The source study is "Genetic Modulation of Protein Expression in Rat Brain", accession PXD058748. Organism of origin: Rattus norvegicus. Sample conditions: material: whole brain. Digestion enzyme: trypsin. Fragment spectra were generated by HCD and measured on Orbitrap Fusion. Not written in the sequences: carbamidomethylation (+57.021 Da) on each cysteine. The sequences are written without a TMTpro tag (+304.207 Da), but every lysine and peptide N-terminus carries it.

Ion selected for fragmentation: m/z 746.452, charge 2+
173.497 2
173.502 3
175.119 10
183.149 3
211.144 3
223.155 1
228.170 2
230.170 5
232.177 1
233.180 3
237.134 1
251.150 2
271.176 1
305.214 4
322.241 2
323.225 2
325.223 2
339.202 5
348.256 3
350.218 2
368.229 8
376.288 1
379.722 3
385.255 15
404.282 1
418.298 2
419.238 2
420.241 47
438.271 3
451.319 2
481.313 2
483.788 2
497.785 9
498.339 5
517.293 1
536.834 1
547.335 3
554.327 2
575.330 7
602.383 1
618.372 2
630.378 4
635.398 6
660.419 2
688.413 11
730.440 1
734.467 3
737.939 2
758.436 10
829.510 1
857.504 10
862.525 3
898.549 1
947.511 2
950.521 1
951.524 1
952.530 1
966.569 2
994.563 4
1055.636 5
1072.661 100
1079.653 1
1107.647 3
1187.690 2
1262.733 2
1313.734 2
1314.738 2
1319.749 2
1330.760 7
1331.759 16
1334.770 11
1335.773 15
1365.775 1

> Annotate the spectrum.
y1 +R 175.119
y3 +PL 385.255
y4 +L 498.339
y5 +H 635.398
y6 +V 734.467
y7 +Q 862.525
y9 +PL 1072.661
y9^2 536.834
b1 +D 420.241
b2 +P 517.293
b3 +L 630.378
b4 +Q 758.436
b5 +V 857.504
b6 +H 994.563
b6^2 497.785
b7 +L 1107.647
b7^2 554.327
y2-NH3 271.176
y3-NH3 368.229
y4-NH3 481.313
y5-NH3 618.372
y9-NH3 1055.636
a3 602.383
a4 730.440
a5 829.510
a6 966.569
a7 1079.653
precursor-NH3^2 737.939
int PL-CO 183.149
int PL 211.144
int HL-CO 223.155
int VH 237.134
int HL 251.150
int PLQ 339.202
int VHL 350.218
int PLQV 438.271
int PLQVH 575.330
int PLQVHL 688.413
whole tag 305.214

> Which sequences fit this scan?
DPLQVHLPLR
Confidence in the match: 99%